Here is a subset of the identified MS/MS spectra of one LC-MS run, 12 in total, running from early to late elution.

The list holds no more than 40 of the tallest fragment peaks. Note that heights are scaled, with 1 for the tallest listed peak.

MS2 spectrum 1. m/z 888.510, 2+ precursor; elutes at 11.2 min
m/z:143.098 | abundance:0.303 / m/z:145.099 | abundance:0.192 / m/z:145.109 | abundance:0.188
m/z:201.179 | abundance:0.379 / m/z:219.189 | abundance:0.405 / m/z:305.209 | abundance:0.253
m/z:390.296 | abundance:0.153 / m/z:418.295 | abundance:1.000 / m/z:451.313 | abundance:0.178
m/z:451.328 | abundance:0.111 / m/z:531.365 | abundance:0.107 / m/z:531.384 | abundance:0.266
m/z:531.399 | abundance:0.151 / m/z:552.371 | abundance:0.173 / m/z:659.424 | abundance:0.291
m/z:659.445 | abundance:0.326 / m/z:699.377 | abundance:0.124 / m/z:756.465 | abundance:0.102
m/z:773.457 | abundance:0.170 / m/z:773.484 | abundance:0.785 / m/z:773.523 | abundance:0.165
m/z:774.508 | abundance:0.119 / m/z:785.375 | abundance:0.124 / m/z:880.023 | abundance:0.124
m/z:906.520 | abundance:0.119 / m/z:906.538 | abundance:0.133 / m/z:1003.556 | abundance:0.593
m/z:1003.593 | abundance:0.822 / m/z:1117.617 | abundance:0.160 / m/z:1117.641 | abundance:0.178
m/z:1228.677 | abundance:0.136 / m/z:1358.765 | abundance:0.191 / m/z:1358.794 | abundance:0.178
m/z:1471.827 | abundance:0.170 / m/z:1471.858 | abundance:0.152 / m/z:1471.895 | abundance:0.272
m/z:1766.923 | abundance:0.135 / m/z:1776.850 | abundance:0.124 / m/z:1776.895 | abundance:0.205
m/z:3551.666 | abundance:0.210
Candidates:
1. [iTRAQ8plex]-ILQNPPEQTK[iTRAQ8plex] (prob. 99%)
PTMs: an iTRAQ 8-plex tag on the N-terminus and an iTRAQ 8-plex tag on K10; Residues the ladder does not order: P6-Q8
Assignments: y1 = 451.313 | y2 = 552.371 | y5 = 906.520 | y6 = 1003.556 | y7 = 1117.617 | y9 = 1358.765 | b1 = 418.295 | b2 = 531.384 | b3 = 659.445 | b4 = 773.484 | b4-NH3 = 756.465 | a1 = 390.296 | p-NH3++ = 880.023

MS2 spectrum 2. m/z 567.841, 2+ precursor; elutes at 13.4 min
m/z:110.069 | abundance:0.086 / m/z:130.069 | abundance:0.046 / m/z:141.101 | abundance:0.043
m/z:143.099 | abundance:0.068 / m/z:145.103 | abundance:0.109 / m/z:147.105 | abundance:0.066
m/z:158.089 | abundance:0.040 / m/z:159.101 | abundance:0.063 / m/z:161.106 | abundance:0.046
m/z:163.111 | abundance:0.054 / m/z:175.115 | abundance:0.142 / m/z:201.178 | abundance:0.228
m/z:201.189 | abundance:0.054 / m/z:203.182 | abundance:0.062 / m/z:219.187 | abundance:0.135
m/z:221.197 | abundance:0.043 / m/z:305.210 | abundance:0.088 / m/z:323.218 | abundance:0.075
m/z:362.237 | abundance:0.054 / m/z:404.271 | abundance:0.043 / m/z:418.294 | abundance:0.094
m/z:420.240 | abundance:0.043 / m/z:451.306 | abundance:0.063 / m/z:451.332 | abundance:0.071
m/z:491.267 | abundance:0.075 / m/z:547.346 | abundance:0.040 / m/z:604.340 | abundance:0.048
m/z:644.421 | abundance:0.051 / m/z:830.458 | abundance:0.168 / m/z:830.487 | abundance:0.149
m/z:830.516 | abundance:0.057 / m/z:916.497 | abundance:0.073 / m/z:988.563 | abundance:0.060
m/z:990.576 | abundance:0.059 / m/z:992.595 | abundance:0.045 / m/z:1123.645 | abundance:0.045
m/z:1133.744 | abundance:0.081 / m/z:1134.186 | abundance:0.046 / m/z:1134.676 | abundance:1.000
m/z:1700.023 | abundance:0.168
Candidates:
1. [iTRAQ8plex]-GELATALR (prob. 90%)
PTMs: an iTRAQ 8-plex tag on the N-terminus; Protein's organism: Arachis hypogaea; Residues the ladder does not order: L3-R8
Assignments: y6 = 644.421 | b1 = 362.237 | b2 = 491.267 | y1-NH3 = 158.089 | p = 1134.676 | intact tag = 305.210

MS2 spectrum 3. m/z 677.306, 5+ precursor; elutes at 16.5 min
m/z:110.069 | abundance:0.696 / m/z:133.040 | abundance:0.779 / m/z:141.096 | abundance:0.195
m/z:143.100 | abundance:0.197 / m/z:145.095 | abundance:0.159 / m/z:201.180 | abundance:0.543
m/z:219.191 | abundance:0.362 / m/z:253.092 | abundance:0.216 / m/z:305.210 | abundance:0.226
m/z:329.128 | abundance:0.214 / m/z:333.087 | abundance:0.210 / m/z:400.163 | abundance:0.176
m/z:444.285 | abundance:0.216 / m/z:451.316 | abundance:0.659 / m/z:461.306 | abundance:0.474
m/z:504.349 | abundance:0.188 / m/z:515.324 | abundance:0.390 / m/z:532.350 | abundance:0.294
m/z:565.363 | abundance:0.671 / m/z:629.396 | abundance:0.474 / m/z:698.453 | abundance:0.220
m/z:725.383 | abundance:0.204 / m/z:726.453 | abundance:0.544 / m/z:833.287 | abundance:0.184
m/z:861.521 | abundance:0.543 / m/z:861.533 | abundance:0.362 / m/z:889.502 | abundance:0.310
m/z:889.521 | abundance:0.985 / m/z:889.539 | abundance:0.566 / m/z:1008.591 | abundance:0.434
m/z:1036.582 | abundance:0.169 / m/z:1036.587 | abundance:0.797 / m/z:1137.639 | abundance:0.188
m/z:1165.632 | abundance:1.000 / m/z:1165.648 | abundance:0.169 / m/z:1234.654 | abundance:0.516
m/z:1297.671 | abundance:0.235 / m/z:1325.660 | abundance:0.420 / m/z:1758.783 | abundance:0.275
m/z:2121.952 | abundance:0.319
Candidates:
1. [iTRAQ8plex]-RAPPYFEC[Carbamidomethyl]TC[Carbamidomethyl]GDTFDHC[Carbamidomethyl]PAAC[Carbamidomethyl]NK[iTRAQ8plex] (prob. 99%)
PTMs: an iTRAQ 8-plex tag on the N-terminus, carbamidomethylation on C8, carbamidomethylation on C10, carbamidomethylation on C17, carbamidomethylation on C21 and an iTRAQ 8-plex tag on K23; Protein's organism: Arachis hypogaea; Residues the ladder does not order: T9-D12, T13-D15, H16-A20
Assignments: y1 = 451.316 | y2 = 565.363 | y3 = 725.383 | b1 = 461.306 | b2 = 532.350 | b3 = 629.396 | b4 = 726.453 | b5 = 889.521 | b6 = 1036.587 | b7 = 1165.632 | b8 = 1325.660 | b12 = 1758.783 | b15 = 2121.952 | b2-NH3 = 515.324 | a2 = 504.349 | a5 = 861.521 | a6 = 1008.591 | a7 = 1137.639 | a8 = 1297.671 | int(DH) = 253.092 | int(C[Carbamidomethyl]PA) = 329.128 | int(C[Carbamidomethyl]GD) = 333.087 | int(FDH) = 400.163 | imm. H = 110.069 | intact tag = 305.210

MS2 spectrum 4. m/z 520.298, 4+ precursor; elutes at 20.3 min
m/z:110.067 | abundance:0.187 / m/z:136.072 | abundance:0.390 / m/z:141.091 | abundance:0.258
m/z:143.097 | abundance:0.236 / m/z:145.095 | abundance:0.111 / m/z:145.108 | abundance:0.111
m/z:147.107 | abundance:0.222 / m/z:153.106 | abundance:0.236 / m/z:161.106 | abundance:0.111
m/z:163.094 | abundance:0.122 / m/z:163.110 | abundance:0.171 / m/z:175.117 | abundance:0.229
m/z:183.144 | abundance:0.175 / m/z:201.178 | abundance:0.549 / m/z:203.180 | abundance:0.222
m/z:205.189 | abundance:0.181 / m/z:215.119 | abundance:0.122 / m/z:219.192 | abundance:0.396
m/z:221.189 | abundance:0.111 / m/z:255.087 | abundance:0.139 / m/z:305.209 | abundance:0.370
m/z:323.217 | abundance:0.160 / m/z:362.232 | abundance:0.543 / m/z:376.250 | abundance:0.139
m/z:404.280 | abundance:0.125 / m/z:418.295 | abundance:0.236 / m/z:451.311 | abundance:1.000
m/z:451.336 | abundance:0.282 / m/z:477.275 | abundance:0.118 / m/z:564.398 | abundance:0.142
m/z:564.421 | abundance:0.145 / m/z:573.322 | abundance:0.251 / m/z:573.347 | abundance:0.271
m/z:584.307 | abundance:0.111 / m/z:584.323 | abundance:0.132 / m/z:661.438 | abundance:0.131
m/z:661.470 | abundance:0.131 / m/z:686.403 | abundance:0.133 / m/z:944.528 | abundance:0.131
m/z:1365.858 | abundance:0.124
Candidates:
1. [iTRAQ8plex]-GPNLSGNISGTDPLK[iTRAQ8plex] (prob. 90%)
PTMs: an iTRAQ 8-plex tag on the N-terminus and an iTRAQ 8-plex tag on K15; Protein's organism: Arachis hypogaea; Residues the ladder does not order: P2-N3, S5-N7, I8-D12
Assignments: y1 = 451.311 | y2 = 564.398 | y3 = 661.438 | b1 = 362.232 | b3 = 573.322 | b4 = 686.403 | b7 = 944.528 | intact tag = 305.209

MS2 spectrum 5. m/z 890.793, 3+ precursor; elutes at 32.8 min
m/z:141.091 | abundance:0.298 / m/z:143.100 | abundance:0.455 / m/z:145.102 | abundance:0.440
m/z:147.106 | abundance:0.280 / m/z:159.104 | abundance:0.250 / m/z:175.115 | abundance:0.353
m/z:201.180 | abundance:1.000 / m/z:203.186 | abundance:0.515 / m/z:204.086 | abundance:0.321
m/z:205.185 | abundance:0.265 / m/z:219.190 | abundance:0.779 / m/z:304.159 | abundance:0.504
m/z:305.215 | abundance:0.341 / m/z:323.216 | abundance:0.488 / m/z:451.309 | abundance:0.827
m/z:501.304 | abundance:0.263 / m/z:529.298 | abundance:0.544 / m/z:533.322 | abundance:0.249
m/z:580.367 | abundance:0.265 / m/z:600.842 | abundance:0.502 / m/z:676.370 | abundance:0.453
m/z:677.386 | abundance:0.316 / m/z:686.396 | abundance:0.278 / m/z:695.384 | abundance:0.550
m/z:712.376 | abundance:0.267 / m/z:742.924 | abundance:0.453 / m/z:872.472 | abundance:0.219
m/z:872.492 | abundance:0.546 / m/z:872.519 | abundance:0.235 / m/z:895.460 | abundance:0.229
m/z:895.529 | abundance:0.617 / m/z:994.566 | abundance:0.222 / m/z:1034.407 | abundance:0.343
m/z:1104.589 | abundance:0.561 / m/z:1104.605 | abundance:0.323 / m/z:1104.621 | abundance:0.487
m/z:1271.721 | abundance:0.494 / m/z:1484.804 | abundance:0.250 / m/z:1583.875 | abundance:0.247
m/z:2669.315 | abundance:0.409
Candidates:
1. [iTRAQ8plex]-SHFLTVDLNTDEVSIDEK[iTRAQ8plex] (prob. 90%)
PTMs: an iTRAQ 8-plex tag on the N-terminus and an iTRAQ 8-plex tag on K18; Protein's organism: Arachis hypogaea; Residues the ladder does not order: S1-H2, L4-D7, L8-E12, V13-I15, E17-K18
Assignments: y2 = 580.367 | y3 = 695.384 | y6 = 994.566 | b2 = 529.298 | b3 = 676.370 | b7 = 1104.605 | y3-H2O = 677.386 | b5-H2O = 872.492 | a2 = 501.304

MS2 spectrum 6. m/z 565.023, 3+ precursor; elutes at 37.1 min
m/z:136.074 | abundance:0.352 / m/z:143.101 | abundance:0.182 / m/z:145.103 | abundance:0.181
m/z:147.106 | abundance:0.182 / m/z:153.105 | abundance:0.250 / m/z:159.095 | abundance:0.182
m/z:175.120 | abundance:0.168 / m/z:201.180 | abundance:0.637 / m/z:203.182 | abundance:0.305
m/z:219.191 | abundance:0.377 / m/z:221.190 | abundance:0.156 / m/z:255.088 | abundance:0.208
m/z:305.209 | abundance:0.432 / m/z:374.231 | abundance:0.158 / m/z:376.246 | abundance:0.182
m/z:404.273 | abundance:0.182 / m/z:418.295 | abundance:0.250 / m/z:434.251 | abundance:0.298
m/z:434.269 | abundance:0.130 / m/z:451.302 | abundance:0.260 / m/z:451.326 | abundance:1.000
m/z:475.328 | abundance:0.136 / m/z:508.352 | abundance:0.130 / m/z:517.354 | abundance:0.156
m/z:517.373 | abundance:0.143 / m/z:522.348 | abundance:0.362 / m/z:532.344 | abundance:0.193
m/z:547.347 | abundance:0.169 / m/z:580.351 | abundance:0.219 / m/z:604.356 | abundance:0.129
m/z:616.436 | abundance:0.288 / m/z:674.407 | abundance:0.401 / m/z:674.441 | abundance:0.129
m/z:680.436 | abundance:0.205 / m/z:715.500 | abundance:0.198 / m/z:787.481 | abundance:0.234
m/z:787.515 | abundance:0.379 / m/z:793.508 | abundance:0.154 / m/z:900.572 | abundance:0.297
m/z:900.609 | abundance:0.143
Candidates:
1. [iTRAQ8plex]-IGGAALLISAAK[iTRAQ8plex] (prob. 99%)
PTMs: an iTRAQ 8-plex tag on the N-terminus and an iTRAQ 8-plex tag on K12; Residues the ladder does not order: S9-A10
Assignments: y1 = 451.326 | y2 = 522.348 | y4 = 680.436 | y5 = 793.508 | b1 = 418.295 | b3 = 532.344 | b5 = 674.407 | b7 = 900.572

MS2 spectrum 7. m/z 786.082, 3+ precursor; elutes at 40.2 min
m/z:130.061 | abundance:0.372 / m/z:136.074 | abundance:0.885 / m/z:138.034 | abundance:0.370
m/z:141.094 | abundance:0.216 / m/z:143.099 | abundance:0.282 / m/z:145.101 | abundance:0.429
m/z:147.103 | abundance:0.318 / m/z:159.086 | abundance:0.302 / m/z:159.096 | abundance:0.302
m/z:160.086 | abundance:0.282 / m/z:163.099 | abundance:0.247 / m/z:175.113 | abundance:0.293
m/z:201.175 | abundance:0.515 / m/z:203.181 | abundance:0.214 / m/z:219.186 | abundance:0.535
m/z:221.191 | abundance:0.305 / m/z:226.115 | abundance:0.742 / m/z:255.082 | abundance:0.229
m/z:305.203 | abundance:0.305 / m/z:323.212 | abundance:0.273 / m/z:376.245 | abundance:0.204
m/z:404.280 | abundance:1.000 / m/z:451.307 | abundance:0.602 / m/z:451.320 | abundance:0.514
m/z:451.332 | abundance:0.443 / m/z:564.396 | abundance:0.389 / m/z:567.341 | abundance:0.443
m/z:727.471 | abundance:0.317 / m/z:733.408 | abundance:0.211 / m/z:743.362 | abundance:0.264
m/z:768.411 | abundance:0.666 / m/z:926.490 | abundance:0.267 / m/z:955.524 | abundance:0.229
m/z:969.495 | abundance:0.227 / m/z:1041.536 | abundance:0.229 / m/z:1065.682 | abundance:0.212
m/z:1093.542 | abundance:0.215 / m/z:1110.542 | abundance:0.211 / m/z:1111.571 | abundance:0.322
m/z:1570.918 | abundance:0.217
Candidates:
1. [iTRAQ8plex]-VYSNWSSYPQLYIK[iTRAQ8plex] (prob. 99%)
PTMs: an iTRAQ 8-plex tag on the N-terminus and an iTRAQ 8-plex tag on K14; Residues the ladder does not order: S3-N4, W5-S6, S7-Y8, P9-L11
Assignments: y1 = 451.320 | y2 = 564.396 | y3 = 727.471 | y6 = 1065.682 | b1 = 404.280 | b2 = 567.341 | b4 = 768.411 | b6 = 1041.536 | b7-H2O = 1110.542 | imm. Y = 136.074

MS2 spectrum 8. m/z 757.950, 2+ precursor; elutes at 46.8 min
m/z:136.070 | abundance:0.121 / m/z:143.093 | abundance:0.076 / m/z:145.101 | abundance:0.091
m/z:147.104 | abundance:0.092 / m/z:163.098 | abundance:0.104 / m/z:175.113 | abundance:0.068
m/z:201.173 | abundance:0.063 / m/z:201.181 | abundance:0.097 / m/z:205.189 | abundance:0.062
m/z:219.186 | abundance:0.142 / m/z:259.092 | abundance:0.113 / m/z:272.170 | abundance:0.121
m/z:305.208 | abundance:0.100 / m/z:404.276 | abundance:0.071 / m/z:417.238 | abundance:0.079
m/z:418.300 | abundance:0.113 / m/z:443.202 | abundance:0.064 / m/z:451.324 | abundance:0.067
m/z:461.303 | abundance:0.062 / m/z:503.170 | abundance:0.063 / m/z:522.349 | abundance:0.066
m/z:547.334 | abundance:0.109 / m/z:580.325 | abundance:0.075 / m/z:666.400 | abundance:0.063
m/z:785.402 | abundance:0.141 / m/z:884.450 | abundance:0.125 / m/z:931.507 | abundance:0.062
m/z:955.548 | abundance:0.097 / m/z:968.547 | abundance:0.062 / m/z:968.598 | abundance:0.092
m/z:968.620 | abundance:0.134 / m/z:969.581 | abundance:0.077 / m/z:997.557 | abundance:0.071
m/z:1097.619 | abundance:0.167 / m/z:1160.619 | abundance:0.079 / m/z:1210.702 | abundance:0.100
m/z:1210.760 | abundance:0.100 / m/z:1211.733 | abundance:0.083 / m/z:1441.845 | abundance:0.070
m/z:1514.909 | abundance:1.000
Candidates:
1. [iTRAQ8plex]-LEPVIIELER (prob. 90%)
PTMs: an iTRAQ 8-plex tag on the N-terminus; Residues the ladder does not order: P3-E7, E9-R10
Assignments: y3 = 417.238 | y9 = 1097.619 | b1 = 418.300 | b2 = 547.334 | b8 = 1211.733 | intact tag = 305.208

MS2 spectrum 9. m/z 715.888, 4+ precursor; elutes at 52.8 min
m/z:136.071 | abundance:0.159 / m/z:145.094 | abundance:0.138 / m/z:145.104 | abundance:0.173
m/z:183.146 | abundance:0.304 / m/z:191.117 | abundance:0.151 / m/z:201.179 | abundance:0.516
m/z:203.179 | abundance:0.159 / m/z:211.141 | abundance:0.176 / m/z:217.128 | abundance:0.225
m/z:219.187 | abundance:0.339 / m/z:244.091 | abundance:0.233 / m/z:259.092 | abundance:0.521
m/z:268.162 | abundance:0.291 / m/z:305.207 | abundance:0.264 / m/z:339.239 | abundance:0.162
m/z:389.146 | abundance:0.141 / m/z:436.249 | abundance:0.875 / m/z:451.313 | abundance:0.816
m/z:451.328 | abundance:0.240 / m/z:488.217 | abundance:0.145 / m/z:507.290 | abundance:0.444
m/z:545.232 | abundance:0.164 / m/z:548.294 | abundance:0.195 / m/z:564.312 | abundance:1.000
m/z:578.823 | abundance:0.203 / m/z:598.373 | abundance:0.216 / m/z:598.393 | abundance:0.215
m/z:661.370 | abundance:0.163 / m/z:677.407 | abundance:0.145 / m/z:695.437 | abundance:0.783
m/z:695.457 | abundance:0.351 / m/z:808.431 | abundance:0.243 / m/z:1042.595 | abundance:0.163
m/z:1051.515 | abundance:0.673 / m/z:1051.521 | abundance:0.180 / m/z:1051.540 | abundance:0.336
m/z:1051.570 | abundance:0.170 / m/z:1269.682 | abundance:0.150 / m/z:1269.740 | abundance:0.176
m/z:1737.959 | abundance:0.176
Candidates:
1. [iTRAQ8plex]-MAGPFQDVAFATPIGVTSAPFK[iTRAQ8plex] (prob. 90%)
PTMs: an iTRAQ 8-plex tag on the N-terminus and an iTRAQ 8-plex tag on K22; Protein's organism: Arachis hypogaea; Residues the ladder does not order: Q6-D7, V8-A19
Assignments: y1 = 451.313 | y2 = 598.393 | y3 = 695.437 | b1 = 436.249 | b2 = 507.290 | b3 = 564.312 | b4 = 661.370 | b5 = 808.431 | b7 = 1051.521 | int(PFQD) = 488.217

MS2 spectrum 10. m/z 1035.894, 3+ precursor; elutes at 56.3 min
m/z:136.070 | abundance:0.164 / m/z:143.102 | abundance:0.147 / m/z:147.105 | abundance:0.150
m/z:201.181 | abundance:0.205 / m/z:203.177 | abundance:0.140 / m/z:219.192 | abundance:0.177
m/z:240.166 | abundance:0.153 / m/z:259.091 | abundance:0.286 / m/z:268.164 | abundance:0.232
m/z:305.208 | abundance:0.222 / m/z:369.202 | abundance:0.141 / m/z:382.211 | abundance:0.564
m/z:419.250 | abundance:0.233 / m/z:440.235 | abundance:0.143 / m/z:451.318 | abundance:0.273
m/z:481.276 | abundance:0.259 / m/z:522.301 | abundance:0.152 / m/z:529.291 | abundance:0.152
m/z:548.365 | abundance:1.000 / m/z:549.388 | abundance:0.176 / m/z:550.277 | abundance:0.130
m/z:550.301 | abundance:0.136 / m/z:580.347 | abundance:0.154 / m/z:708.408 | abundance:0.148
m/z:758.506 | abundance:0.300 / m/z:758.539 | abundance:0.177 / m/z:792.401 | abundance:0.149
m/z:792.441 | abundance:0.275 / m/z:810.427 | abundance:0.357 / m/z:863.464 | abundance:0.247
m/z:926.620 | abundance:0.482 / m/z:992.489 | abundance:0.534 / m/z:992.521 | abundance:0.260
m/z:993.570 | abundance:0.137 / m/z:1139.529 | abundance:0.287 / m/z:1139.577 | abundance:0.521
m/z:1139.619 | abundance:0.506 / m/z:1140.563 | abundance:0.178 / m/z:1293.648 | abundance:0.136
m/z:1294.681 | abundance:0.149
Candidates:
1. [iTRAQ8plex]-NMLEAEFPGINVVLANYPAPLPK[iTRAQ8plex] (prob. 90%)
PTMs: an iTRAQ 8-plex tag on the N-terminus and an iTRAQ 8-plex tag on K23; Residues the ladder does not order: L3-A5, P8-G9, I10-A19, P20-L21
Assignments: y1 = 451.318 | y2 = 548.365 | y4 = 758.506 | b1 = 419.250 | b2 = 550.301 | b5 = 863.464 | b6 = 992.489 | b7 = 1139.577 | b9 = 1293.648 | a2 = 522.301 | int(PGI) = 268.164 | int(PGIN) = 382.211 | int(PGINV) = 481.276 | int(PGINVV) = 580.347

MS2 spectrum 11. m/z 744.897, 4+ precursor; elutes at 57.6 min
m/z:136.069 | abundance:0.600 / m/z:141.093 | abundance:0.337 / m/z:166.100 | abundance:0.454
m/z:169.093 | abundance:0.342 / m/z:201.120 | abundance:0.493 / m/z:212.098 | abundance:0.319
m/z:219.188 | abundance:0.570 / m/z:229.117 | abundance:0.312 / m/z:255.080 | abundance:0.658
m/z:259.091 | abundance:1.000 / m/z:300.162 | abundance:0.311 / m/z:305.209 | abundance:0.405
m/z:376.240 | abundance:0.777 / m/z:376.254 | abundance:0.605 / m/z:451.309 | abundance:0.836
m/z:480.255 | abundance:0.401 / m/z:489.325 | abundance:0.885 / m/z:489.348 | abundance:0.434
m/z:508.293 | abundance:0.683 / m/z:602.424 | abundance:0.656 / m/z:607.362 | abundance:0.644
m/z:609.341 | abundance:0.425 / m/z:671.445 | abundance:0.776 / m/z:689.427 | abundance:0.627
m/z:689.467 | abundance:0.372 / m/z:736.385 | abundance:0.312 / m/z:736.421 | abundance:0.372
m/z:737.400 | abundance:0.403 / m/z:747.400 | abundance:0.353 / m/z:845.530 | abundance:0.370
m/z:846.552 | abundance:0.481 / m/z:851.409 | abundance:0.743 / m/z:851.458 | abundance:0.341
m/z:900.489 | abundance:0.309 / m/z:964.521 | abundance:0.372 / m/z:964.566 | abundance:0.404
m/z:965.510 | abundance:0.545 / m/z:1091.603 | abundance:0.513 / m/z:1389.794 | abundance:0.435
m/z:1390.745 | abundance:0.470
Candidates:
1. [iTRAQ8plex]-ALLSVGMDPATINPNTLLDEVYIGR (prob. 90%)
PTMs: an iTRAQ 8-plex tag on the N-terminus; Protein's organism: Arachis hypogaea; Residues the ladder does not order: S4-G6, M7-D8, P9-L17, Y22-R25
Assignments: y4 = 508.293 | y5 = 607.362 | y6 = 736.385 | y7 = 851.409 | y8 = 964.521 | b1 = 376.254 | b2 = 489.325 | b3 = 602.424 | b6 = 845.530 | b8 = 1091.603 | b4-H2O = 671.445

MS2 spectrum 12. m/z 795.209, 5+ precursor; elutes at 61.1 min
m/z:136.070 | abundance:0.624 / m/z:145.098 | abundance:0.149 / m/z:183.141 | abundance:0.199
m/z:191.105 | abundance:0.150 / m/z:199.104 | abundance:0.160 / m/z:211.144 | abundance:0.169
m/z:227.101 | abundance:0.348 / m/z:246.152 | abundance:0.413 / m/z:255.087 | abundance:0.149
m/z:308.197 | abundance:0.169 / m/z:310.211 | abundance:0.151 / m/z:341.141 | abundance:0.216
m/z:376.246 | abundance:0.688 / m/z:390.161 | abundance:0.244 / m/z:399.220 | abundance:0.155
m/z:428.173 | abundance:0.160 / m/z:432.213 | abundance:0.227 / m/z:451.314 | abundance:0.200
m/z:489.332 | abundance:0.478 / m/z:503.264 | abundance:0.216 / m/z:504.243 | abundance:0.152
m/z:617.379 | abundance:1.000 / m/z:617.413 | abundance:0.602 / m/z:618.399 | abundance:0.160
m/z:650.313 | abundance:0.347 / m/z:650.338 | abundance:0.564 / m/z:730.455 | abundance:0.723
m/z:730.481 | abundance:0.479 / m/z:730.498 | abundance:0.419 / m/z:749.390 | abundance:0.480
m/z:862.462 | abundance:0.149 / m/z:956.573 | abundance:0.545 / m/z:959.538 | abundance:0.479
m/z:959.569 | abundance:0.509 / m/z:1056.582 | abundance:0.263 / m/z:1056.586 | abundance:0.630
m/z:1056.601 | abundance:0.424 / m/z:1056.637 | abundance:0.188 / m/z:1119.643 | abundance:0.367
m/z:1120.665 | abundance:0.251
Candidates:
1. [iTRAQ8plex]-ALQLPEYPDQSSVDQVLHTLETFPPIVFAGEAR (prob. 90%)
PTMs: an iTRAQ 8-plex tag on the N-terminus; Residues the ladder does not order: Q3-L4, P5-E6, P8-F23, G30-E31, A32-R33
Assignments: y2 = 246.152 | y4 = 432.213 | y5 = 503.264 | y6 = 650.338 | y7 = 749.390 | y8 = 862.462 | y9 = 959.538 | y10 = 1056.582 | b1 = 376.246 | b2 = 489.332 | b4 = 730.481 | b6 = 956.573 | b7 = 1119.643 | int(PPI) = 308.197 | int(PIV) = 310.211

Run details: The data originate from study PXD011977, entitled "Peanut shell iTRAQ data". The sample derives from Arachis hypogaea. Proteomic identification and quantitation of peanut shells under different treatment conditions. Samples were iTRAQ-labelled, pooled into two multiplexed sets, and each set was separated into high-pH reversed-phase fractions analysed by LC-MS/MS. Sample conditions: run type: fraction series; material: shell; extract: high-pH reversed-phase peptide fraction; itraq channels: mixed treatment conditions. The peptides result from digestion with trypsin. Instrument used: TripleTOF 5600.